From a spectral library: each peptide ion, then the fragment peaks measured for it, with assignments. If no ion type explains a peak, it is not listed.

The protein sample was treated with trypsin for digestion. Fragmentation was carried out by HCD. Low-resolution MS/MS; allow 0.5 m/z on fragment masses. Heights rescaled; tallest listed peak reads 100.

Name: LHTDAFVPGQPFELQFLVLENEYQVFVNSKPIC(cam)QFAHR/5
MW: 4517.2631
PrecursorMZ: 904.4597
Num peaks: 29
175.12 9 y1
251.14 12 b2
538.26 14 b5
656.28 12 b12(2+)
658.35 10 y5
667.32 12 b6-18
685.30 47 b6
686.30 16 b6 isotope
766.42 19 b7-18
767.36 11 b7-18 isotope
784.38 65 b7
785.38 36 b7 isotope
915.92 14 y15(2+)
997.44 17 y16(2+)
1028.50 100 y8
1029.49 45 y8 isotope
1066.51 19 b10
1067.47 11 b10 isotope
1119.01 11 y18(2+)
1156.48 14 y9
1184.04 19 y19(2+)
1240.11 18 y20(2+)
1243.63 18 y10
1290.04 10 y21(2+)
1357.64 30 y11
1358.63 16 y11 isotope
1419.69 10 y23(2+)
1456.73 11 y12
1603.85 14 y13
Confidence: confident, 99%

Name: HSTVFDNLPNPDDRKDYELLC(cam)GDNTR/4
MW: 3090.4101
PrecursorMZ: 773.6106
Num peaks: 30
175.05 12 y1
225.00 20 b2
390.12 38 y3
407.14 16 b4-18
425.11 16 b4
562.18 24 y5
563.16 8 y5 isotope
572.25 16 b5
656.33 8 y16(3+)
687.27 46 b6
688.24 20 b6 isotope
722.27 57 y6
723.31 10 y6 isotope
783.33 20 b7-18
801.36 66 b7
802.30 18 b7 isotope
820.78 21 y13(2+)
835.33 23 y7
877.83 43 y14(2+)
896.42 15 b8-18
914.46 30 b8
915.45 12 b8 isotope
948.38 22 y8
949.43 10 y8 isotope
983.85 53 y16(2+)
1040.97 30 y17(2+)
1080.43 11 y18-18(2+)
1089.45 100 y18(2+)
1240.53 29 y10
1241.58 16 y10 isotope
Confidence: confident, 99%

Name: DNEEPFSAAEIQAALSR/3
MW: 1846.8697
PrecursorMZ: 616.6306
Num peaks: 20
175.15 28 y1
212.06 12 b2-18
230.10 44 b2
262.15 16 y2
341.07 13 b3-18
359.20 11 b3
375.22 14 y3
429.26 11 y4-17
446.18 50 y4
517.30 89 y5
585.25 18 b5
627.33 15 y6-18
645.38 100 y6
758.42 54 y7
759.38 11 y7 isotope
801.32 18 b7-18
870.47 11 y8-17
887.44 50 y8
958.42 19 y9
1116.60 38 y11
Confidence: confident, 99%

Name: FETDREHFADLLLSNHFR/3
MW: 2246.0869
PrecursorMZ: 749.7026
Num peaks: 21
175.17 19 y1
249.11 11 a2
276.99 10 b2
322.16 11 y2
458.21 47 b7(2+)
567.52 29 b9(2+)
573.28 10 y4
624.72 100 b10(2+)
660.31 68 y5
681.28 13 b11(2+)
773.34 63 y6
778.28 11 b6
886.53 34 y7
897.42 12 b7-18
915.35 26 b7
999.58 9 y8
1062.44 10 b8
1114.58 28 y9
1185.52 26 y10
1248.57 25 b10
1249.53 12 b10 isotope
Confidence: confident, 99%

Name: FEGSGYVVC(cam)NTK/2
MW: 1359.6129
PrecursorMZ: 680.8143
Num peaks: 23
129.10 12 y1-18
136.05 36 Imm-Y
248.12 15 y2
249.06 100 a2
277.09 48 b2
334.06 10 b3
345.13 13 y3-17
362.16 27 y3
460.06 11 b5-18
504.24 10 y4-18
505.21 25 y4-17
522.20 69 y4
523.25 9 y4 isotope
621.33 62 y5
622.17 13 y5 isotope
703.40 10 y6-17
720.40 40 y6
721.43 14 y6 isotope
883.39 20 y7
940.39 20 y8
941.47 9 y8 isotope
1027.46 9 y9
1084.51 40 y10
Confidence: confident, 99%